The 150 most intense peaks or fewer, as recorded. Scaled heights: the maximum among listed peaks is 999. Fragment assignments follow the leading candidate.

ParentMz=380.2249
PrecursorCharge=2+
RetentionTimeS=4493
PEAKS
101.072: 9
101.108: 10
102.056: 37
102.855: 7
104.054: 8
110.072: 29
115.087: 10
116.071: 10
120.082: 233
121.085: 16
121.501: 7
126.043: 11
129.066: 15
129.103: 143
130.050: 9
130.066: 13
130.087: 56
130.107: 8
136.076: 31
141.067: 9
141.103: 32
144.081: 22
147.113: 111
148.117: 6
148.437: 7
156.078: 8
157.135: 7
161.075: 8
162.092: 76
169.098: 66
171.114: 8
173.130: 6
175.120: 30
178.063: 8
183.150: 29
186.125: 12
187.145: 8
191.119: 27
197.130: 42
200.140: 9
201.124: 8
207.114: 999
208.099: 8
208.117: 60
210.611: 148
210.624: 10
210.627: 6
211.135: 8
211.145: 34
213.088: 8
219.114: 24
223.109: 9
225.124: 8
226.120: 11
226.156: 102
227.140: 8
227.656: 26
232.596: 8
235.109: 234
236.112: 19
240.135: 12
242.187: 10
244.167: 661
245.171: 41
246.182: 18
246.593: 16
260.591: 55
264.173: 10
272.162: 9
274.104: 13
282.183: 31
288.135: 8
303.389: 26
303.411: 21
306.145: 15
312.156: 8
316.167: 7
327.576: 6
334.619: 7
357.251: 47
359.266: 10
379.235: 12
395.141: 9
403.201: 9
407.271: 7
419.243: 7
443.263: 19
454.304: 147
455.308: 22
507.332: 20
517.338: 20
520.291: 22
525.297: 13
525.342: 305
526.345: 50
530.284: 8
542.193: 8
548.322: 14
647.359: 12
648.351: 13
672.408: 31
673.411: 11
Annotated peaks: 101.108 = imm. K; 120.082 = imm. F; 121.085 = imm. F iso1; 129.103 = y1-H2O; 130.087 = y1-NH3; 141.103 = internal AP-CO; 147.113 = y1; 148.117 = y1 iso1; 169.098 = internal AP; 183.150 = internal PL-CO; 191.119 = internal FA-CO; 207.114 = a2; 208.117 = a2 iso1; 211.145 = internal PL; 219.114 = internal FA; 226.156 = y2-H2O; 227.140 = y2-NH3; 227.656 = y4(2+); 235.109 = b2; 236.112 = b2 iso1; 244.167 = y2; 245.171 = y2 iso1; 282.183 = internal APL; 288.135 = b3-H2O; 306.145 = b3; 316.167 = internal FAP; 357.251 = y3; 379.235 = internal APLP; 403.201 = b4; 454.304 = y4; 455.308 = y4 iso1; 525.342 = y5; 526.345 = y5 iso1; 672.408 = y6; 673.411 = y6 iso1
Best candidate: SFAPLPK
Estimated confidence: near certain
Modified residues: none | Theoretical neutral mass: 758.4327 Da | Precursor mass error: +3.4 ppm | Bonds covered: 6 of 6 | Organism: Drosophila melanogaster | Observed mass: 758.435 Da

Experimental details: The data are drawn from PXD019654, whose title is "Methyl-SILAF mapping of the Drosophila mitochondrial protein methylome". Sample origin: Drosophila melanogaster. The protein sample was treated with trypsin for digestion. Precursor fragmentation: HCD.